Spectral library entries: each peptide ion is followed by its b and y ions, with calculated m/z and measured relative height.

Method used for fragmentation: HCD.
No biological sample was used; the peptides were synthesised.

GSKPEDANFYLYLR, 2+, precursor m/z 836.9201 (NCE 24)
175.119 8 y(1)
273.156 8 b(3)
288.203 7 y(2)
370.208 2 b(4)
451.266 7 y(3)
499.251 4 b(5)
564.350 4 y(4)
614.278 8 b(6)
685.315 3 b(7)
700.846 45 y(11) 2+
727.414 5 y(5)
764.893 29 y(12) 2+
874.482 5 y(6)
946.427 4 b(9)
988.525 9 y(7)
1059.562 13 y(8)
1109.490 2 b(10)
1174.589 9 y(9)
1222.574 2 b(11)
1303.632 4 y(10)
1385.637 3 b(12)
1400.684 100 y(11)

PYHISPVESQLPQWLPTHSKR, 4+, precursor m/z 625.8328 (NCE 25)
175.119 1 y(1)
261.123 1 b(2)
299.653 1 b(5) 2+
303.214 1 y(2)
348.179 5 b(6) 2+
363.206 1 y(6) 2+
390.246 1 y(3)
397.713 2 b(7) 2+
398.182 1 b(3)
417.232 8 y(10) 3+
454.926 1 y(11) 3+
462.235 4 b(8) 2+
505.751 2 b(9) 2+
511.266 2 b(4)
512.788 2 y(8) 2+
526.623 1 y(13) 3+
527.305 1 y(4)
569.780 7 b(10) 2+
576.817 1 y(9) 2+
598.298 4 b(5)
625.344 100 y(10) 2+
635.011 2 y(16) 3+
664.022 1 y(17) 3+
681.886 6 y(11) 2+
695.351 1 b(6)
725.405 5 y(6)
738.878 1 b(13) 2+
745.915 2 y(12) 2+
747.403 1 y(19) 3+
789.431 5 y(13) 2+
794.420 3 b(7)
831.917 1 b(14) 2+
838.489 1 y(7)
853.952 4 y(14) 2+
923.462 2 b(8)
952.013 1 y(16) 2+
1010.494 1 b(9)
1024.569 1 y(8)
1138.553 2 b(10)
1249.680 1 y(10)
1251.637 1 b(11)

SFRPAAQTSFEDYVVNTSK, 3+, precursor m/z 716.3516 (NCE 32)
147.113 26 y(1)
234.145 26 y(2)
235.108 15 b(2)
315.672 11 b(6) 2+
324.190 25 y(6) 2+
335.193 28 y(3)
379.701 40 b(7) 2+
391.209 38 b(3)
430.225 29 b(8) 2+
449.235 67 y(4)
473.741 9 b(9) 2+
547.275 11 b(10) 2+
548.304 100 y(5)
559.299 26 b(5)
630.336 62 b(6)
647.372 81 y(6)
669.310 10 b(12) 2+
758.394 54 b(7)
794.878 13 y(14) 2+
810.436 53 y(7)
859.442 30 b(8)
925.463 74 y(8)
946.474 45 b(9)
1054.505 63 y(9)
1093.542 11 b(10)
1201.573 34 y(10)
1337.612 26 b(12)

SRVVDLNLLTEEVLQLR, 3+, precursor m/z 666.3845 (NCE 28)
175.119 15 y(1)
288.203 19 y(2)
335.698 2 b(6) 2+
392.719 14 b(7) 2+
416.262 38 y(3)
442.277 5 b(4)
443.753 1 y(7) 2+
449.261 30 b(8) 2+
494.277 5 y(8) 2+
505.803 7 b(9) 2+
529.346 55 y(4)
550.819 2 y(9) 2+
556.327 21 b(10) 2+
557.304 14 b(5)
620.848 3 b(11) 2+
628.414 37 y(5)
670.388 12 b(6)
685.370 11 b(12) 2+
734.904 4 b(13) 2+
757.457 49 y(6)
784.431 83 b(7)
886.499 47 y(7)
897.515 78 b(8)
987.547 100 y(8)
1010.599 30 b(9)
1100.631 17 y(9)
1111.647 6 b(10)
1240.690 3 b(11)
1369.732 4 b(12)

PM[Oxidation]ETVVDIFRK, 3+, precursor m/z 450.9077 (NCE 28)
147.113 3 y(1)
225.645 3 y(3) 2+
245.095 14 b(2)
282.187 44 y(4) 2+
303.214 5 y(2)
339.700 21 y(5) 2+
374.138 24 b(3)
389.235 26 y(6) 2+
438.769 2 y(7) 2+
450.282 63 y(3)
475.186 39 b(4)
489.293 4 y(8) 2+
553.814 12 y(9) 2+
563.366 35 y(4)
574.254 69 b(5)
602.805 3 b(10) 2+
627.332 14 y(10) 2+
673.323 7 b(6)
678.393 100 y(5)
777.462 19 y(6)
788.349 20 b(7)
876.530 1 y(7)
977.578 1 y(8)

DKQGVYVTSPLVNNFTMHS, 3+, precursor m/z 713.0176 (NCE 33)
106.050 16 y(1)
243.109 99 y(2)
244.129 22 b(2)
346.174 21 b(6) 2+
372.188 19 b(3)
374.149 36 y(3)
395.708 10 b(7) 2+
429.209 8 b(4)
446.232 13 b(8) 2+
475.197 50 y(4)
528.278 42 b(5)
538.275 6 b(10) 2+
580.282 67 y(10) 2+
622.265 37 y(5)
691.341 73 b(6)
736.308 32 y(6)
790.409 40 b(7)
850.351 100 y(7)
891.457 24 b(8)
949.420 59 y(8)
978.489 38 b(9)
1062.504 23 y(9)
1159.556 48 y(10)
1188.626 24 b(11)
1246.589 8 y(11)

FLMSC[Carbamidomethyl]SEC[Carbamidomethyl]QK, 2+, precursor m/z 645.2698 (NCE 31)
147.113 4 y(1)
261.160 59 b(2)
275.171 4 y(2)
392.200 2 b(3)
406.157 4 y(6) 2+
435.202 18 y(3)
449.673 3 y(7) 2+
479.232 1 b(4)
515.194 7 y(8) 2+
564.245 7 y(4)
571.736 1 y(9) 2+
651.277 22 y(5)
811.307 26 y(6)
898.339 84 y(7)
1029.380 100 y(8)
1142.464 8 y(9)

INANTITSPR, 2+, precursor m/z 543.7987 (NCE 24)
175.119 2 y(1)
228.134 71 b(2)
272.172 12 y(2)
299.171 26 b(3)
359.204 23 y(3)
394.717 1 y(7) 2+
413.214 10 b(4)
430.235 4 y(8) 2+
460.251 61 y(4)
487.257 13 y(9) 2+
514.262 10 b(5)
573.336 44 y(5)
627.346 5 b(6)
674.383 42 y(6)
728.394 2 b(7)
788.426 53 y(7)
815.426 1 b(8)
859.463 100 y(8)
973.506 30 y(9)